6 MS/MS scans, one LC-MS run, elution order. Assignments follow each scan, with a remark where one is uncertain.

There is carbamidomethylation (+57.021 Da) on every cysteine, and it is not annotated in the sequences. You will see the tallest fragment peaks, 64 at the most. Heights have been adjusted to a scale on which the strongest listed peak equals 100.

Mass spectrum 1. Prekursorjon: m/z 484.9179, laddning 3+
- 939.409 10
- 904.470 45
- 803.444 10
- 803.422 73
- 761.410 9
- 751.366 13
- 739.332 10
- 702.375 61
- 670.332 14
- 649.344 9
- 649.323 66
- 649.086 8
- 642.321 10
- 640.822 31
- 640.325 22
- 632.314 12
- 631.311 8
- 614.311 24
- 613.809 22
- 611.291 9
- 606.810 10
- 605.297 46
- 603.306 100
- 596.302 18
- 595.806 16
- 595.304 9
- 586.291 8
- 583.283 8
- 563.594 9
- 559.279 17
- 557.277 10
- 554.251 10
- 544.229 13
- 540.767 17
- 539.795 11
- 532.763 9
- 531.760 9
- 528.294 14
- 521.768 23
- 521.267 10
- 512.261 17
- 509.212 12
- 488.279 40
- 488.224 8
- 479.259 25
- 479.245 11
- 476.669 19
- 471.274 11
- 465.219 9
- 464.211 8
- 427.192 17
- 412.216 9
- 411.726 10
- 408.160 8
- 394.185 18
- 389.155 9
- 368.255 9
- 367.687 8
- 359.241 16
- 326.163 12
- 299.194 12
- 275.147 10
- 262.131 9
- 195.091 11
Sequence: [Acetyl]-LAQGHTTVDELAR - probable, 85% / another sequence or form - outside chance, 15%
Fragment ions: 359.241 [y3 +LAR], 488.279 [y4 +E], 603.306 [y5 +D], 702.375 [y6 +V], 803.422 [y7 +T], 904.470 [y8 +T], 521.267 [y9(2+) +H], 613.809 [y11(2+) +QG], 649.323 [y12(2+) +A], 412.216 [b4], 751.366 [b7 +HTT], 512.261 [y9-H2O(2+)], 540.767 [y10-H2O(2+)], 605.297 [y11-NH3(2+)], 640.325 [y12-H2O(2+)], 632.314 [b6-H2O], 631.311 [b12-NH3(2+)], 479.245 [p-NH3(3+)], 614.311 [y11(2+) isotope], 640.822 [y12-H2O(2+) isotope]

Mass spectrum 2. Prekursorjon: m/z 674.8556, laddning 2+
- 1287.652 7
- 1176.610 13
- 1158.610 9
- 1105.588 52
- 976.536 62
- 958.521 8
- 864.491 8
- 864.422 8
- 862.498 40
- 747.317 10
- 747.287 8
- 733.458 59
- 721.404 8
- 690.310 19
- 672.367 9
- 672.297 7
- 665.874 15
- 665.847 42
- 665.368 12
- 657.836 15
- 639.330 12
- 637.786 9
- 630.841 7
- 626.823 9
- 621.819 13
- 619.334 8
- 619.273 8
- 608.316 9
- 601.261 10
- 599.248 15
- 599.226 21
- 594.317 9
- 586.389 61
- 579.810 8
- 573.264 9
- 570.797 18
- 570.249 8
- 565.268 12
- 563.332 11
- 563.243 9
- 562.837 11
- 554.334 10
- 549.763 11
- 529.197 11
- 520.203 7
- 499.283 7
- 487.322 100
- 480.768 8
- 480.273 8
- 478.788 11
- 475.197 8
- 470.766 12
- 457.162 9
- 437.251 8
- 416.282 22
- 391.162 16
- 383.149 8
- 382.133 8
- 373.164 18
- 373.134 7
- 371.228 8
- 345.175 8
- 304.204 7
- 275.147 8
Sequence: TAAENEFVGLK[Acetyl]K - favoured, 70% / TAAENEFVGLKK[Acetyl] - outside chance, 20%
Fragment ions, taking the likeliest candidate: 487.322 [y4], 586.389 [y5 +V], 733.458 [y6 +F], 862.498 [y7 +E], 976.536 [y8 +N], 1105.588 [y9 +E], 1176.610 [y10 +A], 958.521 [y8-H2O], 1158.610 [y10-H2O], 579.810 [y10-H2O(2+)], 599.226 [b6-NH3], 665.847 [p-H2O(2+)], 373.134 [internal-ENE], 391.162 [internal-NEF], 520.203 [internal-ENEF]

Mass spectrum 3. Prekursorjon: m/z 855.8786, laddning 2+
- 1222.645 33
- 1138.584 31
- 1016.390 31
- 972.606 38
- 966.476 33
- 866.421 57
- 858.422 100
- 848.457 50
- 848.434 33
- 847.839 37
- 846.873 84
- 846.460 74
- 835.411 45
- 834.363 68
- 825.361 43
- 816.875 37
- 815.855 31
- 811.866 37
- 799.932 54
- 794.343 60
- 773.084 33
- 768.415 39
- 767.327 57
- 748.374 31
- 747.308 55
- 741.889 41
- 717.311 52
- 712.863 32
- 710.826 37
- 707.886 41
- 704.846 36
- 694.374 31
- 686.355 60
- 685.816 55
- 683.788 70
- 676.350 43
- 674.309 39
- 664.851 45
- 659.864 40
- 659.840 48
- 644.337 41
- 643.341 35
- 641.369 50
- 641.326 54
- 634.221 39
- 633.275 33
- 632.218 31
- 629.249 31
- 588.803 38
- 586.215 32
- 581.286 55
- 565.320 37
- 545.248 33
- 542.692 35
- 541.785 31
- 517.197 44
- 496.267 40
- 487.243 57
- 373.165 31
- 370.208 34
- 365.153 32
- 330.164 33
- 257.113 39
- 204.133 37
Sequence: [Delta:H(2)C(2)]-TEMEDLMSSKDDVGK - uncertain, 40% / another sequence or form - uncertain, 60%
Fragment ions: 204.133 [y2 +GK], 748.374 [y7], 835.411 [y8 +S], 257.113 [b2 +[Delta:H(2)C(2)]-TE], 517.197 [b4 +ME], 632.218 [b5 +D], 643.341 [y6-H2O], 644.337 [y6-NH3], 846.873 [p-H2O(2+)]

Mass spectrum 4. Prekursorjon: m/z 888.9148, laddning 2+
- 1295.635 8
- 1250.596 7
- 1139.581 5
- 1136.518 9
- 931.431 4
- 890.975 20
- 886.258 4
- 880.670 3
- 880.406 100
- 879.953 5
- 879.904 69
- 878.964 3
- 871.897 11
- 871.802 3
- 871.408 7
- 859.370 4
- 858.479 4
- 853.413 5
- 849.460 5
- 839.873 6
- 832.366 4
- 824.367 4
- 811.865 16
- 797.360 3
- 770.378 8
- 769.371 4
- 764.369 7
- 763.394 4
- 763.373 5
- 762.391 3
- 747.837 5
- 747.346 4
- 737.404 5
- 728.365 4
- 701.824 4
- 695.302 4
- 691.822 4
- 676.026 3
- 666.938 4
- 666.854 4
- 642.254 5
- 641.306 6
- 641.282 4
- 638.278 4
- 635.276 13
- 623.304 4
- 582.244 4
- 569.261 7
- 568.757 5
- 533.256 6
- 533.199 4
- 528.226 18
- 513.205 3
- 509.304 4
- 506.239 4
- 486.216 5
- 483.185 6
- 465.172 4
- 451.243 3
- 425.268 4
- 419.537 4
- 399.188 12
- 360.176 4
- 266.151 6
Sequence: [Acetyl]-LQDEIQNMKEEMAR - probable, 85% / another sequence or form - outside chance, 15%
Fragment ions: 506.239 [y4], 635.276 [y5 +E], 763.373 [y6 +K], 1136.518 [y9 +QNM], 568.757 [y9(2+)], 747.346 [y12(2+) +DEI], 399.188 [b3 +[Acetyl]-LQD], 528.226 [b4 +E], 641.306 [b5 +I], 769.371 [b6 +Q], 360.176 [y3-NH3], 266.151 [b2-H2O], 623.304 [b5-H2O], 691.822 [b11-H2O(2+)], 879.904 [p-H2O(2+)], 880.406 [p-NH3(2+)], 486.216 [internal-QDEI], 569.261 [y9(2+) isotope]

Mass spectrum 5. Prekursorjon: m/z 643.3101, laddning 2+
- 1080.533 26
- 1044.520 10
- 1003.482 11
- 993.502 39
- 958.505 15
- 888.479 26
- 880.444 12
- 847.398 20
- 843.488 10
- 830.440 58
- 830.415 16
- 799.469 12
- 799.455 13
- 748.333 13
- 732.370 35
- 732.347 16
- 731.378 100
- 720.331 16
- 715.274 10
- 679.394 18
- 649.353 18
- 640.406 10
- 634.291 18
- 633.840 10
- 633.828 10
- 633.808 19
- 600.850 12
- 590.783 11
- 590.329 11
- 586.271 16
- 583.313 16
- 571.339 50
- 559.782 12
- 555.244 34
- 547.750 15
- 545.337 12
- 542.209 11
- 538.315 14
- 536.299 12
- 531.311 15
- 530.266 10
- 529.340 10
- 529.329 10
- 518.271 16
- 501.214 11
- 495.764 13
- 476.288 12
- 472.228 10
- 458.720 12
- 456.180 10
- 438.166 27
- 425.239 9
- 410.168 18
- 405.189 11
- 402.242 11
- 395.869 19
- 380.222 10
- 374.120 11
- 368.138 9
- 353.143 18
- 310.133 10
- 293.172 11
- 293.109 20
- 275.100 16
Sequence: [Acetyl]-YSYVCPDLVK - probable, 85% / another sequence or form - outside chance, 15%
Fragment ions: 571.339 [y5], 731.378 [y6 +C], 830.440 [y7 +V], 993.502 [y8 +Y], 1080.533 [y9 +S], 293.109 [b2 +[Acetyl]-YS], 456.180 [b3 +Y], 555.244 [b4 +V], 715.274 [b5 +C], 275.100 [b2-H2O], 438.166 [b3-H2O], 425.239 [internal-PDLV]

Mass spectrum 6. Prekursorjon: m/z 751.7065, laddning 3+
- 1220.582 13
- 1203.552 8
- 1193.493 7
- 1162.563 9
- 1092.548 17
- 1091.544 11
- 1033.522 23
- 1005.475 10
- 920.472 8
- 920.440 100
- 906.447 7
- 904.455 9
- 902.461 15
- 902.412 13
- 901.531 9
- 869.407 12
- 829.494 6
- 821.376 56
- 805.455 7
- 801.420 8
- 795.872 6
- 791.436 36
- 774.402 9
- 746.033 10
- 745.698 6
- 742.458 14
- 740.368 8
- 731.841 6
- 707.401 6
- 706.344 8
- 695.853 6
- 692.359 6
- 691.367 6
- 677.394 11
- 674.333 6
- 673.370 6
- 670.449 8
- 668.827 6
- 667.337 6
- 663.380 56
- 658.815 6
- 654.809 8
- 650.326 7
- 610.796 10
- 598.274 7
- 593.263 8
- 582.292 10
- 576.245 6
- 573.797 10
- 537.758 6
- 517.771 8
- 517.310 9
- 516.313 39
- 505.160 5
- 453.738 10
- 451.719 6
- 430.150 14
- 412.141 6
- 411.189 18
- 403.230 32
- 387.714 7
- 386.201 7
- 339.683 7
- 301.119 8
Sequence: [Acetyl]-LGEHNIDVLEGNEQFINAAK - outside chance, 30% / another sequence or form - favoured, 70%
Fragment ions: 403.230 [y4], 516.313 [y5 +I], 663.380 [y6 +F], 791.436 [y7 +Q], 920.472 [y8 +E], 517.771 [y9(2+) +N], 1091.544 [y10 +G], 1220.582 [y11 +E], 610.796 [y11(2+)], 667.337 [y12(2+) +L], 774.402 [y14(2+) +DV], 593.263 [b5], 706.344 [b6 +I], 821.376 [b7 +D], 411.189 [b7(2+)], 920.440 [b8 +V], 1033.522 [b9 +L], 1162.563 [b10 +E], 731.841 [b13(2+) +GNE], 795.872 [b14(2+) +Q], 869.407 [b15(2+) +F], 386.201 [y4-NH3], 387.714 [y7-NH3(2+)], 902.461 [y8-H2O], 537.758 [y10-NH3(2+)], 1203.552 [y11-NH3], 576.245 [b5-NH3], 451.719 [b8-H2O(2+)], 658.815 [b12-NH3(2+)], 745.698 [p-H2O(3+)], 746.033 [p-NH3(3+)]

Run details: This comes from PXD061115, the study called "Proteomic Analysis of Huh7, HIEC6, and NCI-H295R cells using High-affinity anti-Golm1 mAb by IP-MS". The specimen is from Homo sapiens. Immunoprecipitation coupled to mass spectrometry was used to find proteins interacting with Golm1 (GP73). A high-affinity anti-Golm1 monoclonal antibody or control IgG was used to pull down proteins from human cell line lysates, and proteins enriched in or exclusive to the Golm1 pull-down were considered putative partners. Sample details: strain: HIEC-6; treatment: control IgG pull-down; extract: immunoprecipitation. Proteins were cut into peptides with trypsin. Data acquired on Bruker Daltonics timsTOF series.